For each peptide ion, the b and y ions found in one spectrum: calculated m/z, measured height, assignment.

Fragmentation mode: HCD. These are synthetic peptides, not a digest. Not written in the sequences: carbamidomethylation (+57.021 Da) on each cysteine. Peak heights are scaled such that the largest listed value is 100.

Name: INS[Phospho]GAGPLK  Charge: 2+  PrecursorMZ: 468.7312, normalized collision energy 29
823.371(100) y8 | 147.113(84) y1 | 414.271(62) y4 | 709.328(55) y7 | 542.330(52) y6
260.197(34) y2 | 228.134(31) b2 | 357.250(25) y3 | 485.308(14) y5 | 412.189(11) y8^2
395.133(10) b3

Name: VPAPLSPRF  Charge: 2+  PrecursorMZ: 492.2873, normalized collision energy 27
358.708(100) y6^2 | 442.753(90) y8^2 | 716.409(87) y6 | 787.446(43) y7 | 197.128(28) b2
268.166(23) b3 | 884.499(13) y8 | 394.227(12) y7^2 | 506.272(11) y4 | 619.356(9) y5
419.240(5) y3 | 166.086(1) y1 | 365.218(1) b4

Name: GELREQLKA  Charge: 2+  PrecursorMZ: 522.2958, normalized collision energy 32
826.442(100) b7 | 713.358(64) b6 | 218.150(30) y2 | 429.264(12) y7^2 | 585.299(9) b5
187.071(8) b2 | 456.257(7) b4 | 357.182(4) b6^2 | 331.234(3) y3 | 477.772(3) b8^2
744.436(3) y6 | 857.520(3) y7 | 954.537(2) b8 | 413.725(1) b7^2

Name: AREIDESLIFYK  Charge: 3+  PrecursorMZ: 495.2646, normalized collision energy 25
570.329(100) y4 | 457.245(65) y3 | 801.374(43) b7 | 585.299(40) b5 | 683.413(32) y5
714.342(30) b6 | 770.445(28) y6 | 310.176(25) y2 | 914.458(23) b8 | 147.113(19) y1
470.272(16) b4 | 285.668(10) y4^2 | 401.190(8) b7^2 | 293.153(7) b5^2 | 342.210(6) y5^2
357.188(6) b3 | 899.487(5) y7 | 357.674(4) b6^2 | 507.761(4) y8^2 | 385.726(3) y6^2
1014.514(3) y8 | 228.146(2) b2 | 457.733(2) b8^2 | 1027.542(2) b9 | 514.275(1) b9^2

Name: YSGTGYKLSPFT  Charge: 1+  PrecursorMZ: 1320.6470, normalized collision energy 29
957.468(100) b9 | 870.436(64) b8 | 757.352(22) b7 | 692.398(17) y6 | 629.257(14) b6
1201.589(13) b11 | 466.193(7) b5 | 912.483(7) y8 | 1070.552(7) y10 | 451.219(4) y4
855.461(4) y7 | 364.187(3) y3 | 1054.520(3) b10 | 1013.530(2) y9 | 1157.584(2) y11
409.172(1) b4

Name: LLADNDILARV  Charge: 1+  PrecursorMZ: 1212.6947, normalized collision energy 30
800.462(100) y7 | 571.393(84) y5 | 642.309(20) b6 | 1095.616(16) b10 | 458.309(11) y4
755.393(9) b7 | 686.420(7) y6 | 274.187(6) y2 | 227.175(5) b2 | 345.224(5) y3
868.477(4) b8 | 915.489(4) y8 | 939.515(4) b9 | 1099.611(3) y10

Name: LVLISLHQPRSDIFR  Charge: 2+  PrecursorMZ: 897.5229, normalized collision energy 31
435.271(100) y3 | 1359.774(74) b12 | 175.119(49) y1 | 326.244(31) b3 | 213.160(22) b2
1619.927(21) b14 | 904.561(20) b8 | 890.484(19) y7 | 791.447(16) y13^2 | 678.363(12) y11^2
578.305(10) y9^2 | 734.905(10) y12^2 | 637.330(9) y5 | 1018.543(9) y8 | 776.503(8) b7
810.467(7) b14^2 | 840.981(7) y14^2 | 322.187(6) y2 | 526.360(6) b5 | 1155.602(6) y9
1355.718(6) y11 | 634.847(4) y10^2 | 680.391(4) b12^2 | 736.933(4) b13^2 | 1468.802(4) y12

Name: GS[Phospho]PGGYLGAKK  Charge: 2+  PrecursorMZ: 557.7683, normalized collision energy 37
793.457(100) y8 | 147.113(50) y1 | 445.758(29) y9^2 | 275.208(27) y2 | 403.266(27) y4
736.435(26) y7 | 516.350(21) y5 | 679.414(11) y6 | 890.509(10) y9 | 346.245(9) y3
225.027(2) b2

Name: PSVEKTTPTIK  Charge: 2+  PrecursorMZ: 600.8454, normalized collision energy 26
552.319(100) y10^2 | 917.530(80) y8 | 660.393(73) y6 | 788.488(59) y7 | 508.803(57) y9^2
413.203(52) b4 | 147.113(43) y1 | 185.092(34) b2 | 458.297(34) y4 | 941.494(32) b9
1054.578(32) b10 | 541.298(30) b5 | 1103.631(27) y10 | 559.345(25) y5 | 284.160(23) b3
743.393(23) b7 | 260.197(20) y2 | 527.793(18) b10^2 | 642.346(14) b6 | 471.251(5) b9^2